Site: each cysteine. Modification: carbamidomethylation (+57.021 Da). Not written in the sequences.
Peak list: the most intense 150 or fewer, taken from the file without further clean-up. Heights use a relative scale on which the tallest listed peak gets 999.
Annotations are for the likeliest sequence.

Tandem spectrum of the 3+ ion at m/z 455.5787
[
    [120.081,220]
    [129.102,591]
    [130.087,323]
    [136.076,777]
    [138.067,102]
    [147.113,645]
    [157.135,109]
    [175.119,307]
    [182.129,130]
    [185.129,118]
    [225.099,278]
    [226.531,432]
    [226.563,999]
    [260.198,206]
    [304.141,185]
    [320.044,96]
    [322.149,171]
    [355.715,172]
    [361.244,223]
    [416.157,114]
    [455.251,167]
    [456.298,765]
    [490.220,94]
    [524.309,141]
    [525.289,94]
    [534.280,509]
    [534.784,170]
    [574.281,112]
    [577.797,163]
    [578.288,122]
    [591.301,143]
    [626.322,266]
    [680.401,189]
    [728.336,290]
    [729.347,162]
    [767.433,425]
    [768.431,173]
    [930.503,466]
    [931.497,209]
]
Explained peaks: y1 147.113, y2 260.198, y3 361.244, y4 524.309, y6 680.401, y7 767.433, y8 930.503, y9(2+) 534.280, y10(2+) 577.797, y11(2+) 626.322, y1-18 129.102, y1-17 130.087, int(SH) 225.099, int(PSH-18) 304.141, int(PSH) 322.149, Y immonium 136.076, y9(2+)+i 534.784, y7+i 768.431
Top hit: LPSHYSGVYTIK
Chance of being right: 0.99
PTMs: none
Elemental formula: C64H97N15O18
Matched intensity: 54%
Cleavages seen: 10 of 11
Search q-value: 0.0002
Observed mass: 1363.714 Da

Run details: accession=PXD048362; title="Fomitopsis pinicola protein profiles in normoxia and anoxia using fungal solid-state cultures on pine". Sample species: Fomitopsis pinicola. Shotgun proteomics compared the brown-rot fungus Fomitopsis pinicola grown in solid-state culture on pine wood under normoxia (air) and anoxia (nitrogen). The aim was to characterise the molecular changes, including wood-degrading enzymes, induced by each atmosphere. The enzyme used for digestion was trypsin. These spectra were measured on Orbitrap Exploris 480.